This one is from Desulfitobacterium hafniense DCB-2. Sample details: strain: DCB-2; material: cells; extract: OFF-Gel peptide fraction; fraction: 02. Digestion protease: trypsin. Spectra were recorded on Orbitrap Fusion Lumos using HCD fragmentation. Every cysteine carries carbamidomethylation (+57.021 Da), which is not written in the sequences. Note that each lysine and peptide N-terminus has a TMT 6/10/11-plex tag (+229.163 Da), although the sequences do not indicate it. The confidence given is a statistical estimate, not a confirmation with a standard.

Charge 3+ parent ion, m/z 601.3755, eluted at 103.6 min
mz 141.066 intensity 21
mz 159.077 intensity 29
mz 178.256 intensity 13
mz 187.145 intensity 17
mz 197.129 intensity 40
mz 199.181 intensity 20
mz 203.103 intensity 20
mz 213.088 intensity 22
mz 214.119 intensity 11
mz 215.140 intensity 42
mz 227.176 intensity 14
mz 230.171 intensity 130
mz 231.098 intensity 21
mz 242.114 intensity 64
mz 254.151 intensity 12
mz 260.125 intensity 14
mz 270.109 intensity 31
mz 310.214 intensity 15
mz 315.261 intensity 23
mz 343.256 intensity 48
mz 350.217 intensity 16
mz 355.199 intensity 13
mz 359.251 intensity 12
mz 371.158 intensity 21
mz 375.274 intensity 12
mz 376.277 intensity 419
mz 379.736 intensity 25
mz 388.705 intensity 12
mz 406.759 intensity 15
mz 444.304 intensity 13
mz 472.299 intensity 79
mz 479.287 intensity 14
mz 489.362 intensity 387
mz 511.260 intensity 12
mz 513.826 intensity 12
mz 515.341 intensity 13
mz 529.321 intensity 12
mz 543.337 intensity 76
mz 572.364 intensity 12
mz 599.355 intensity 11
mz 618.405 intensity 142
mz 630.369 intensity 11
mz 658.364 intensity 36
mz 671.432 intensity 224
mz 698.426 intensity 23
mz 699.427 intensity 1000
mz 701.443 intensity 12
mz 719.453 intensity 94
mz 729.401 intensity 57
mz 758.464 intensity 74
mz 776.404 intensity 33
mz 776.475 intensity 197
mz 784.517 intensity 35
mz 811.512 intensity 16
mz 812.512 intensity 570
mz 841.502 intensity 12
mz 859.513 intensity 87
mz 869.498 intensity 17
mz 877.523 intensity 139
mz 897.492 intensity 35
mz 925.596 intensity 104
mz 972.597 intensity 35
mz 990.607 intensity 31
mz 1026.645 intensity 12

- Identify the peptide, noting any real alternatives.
  - LEAGVILTGTEIK: 99%

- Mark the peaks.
    376.277 y(1)
  489.362 y(2)
  618.405 y(3)
  719.453 y(4)
  776.475 y(5)
  877.523 y(6)
  990.607 y(7)
  343.256 b(1)
  472.299 b(2)
  543.337 b(3)
  699.427 b(5)
  812.512 b(6)
  925.596 b(7)
  1026.645 b(8)
  359.251 y(1)-NH3
  701.443 y(4)-H2O
  758.464 y(5)-H2O
  379.736 y(5)-H2O++
  859.513 y(6)-H2O
  972.597 y(7)-H2O
  315.261 a(1)
  444.304 a(2)
  515.341 a(3)
  671.432 a(5)
  784.517 a(6)
  141.066 internal-TG-H2O
  159.077 internal-TG
  187.145 internal-LT-CO
  197.129 internal-LT-H2O
  199.181 internal-IL-CO
  203.103 internal-TE-CO
  213.088 internal-TE-H2O
  215.140 internal-LT
  227.176 internal-IL
  231.098 internal-TE
  242.114 internal-TGT-H2O
  260.125 internal-TGT
  230.171 tag ion

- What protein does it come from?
  SsrA-binding protein (smpB, B8FXV6), residues 25 to 37.

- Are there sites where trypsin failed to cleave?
  Zero.

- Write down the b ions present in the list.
  b1, b2, b3, b5, b6, b7 and b8.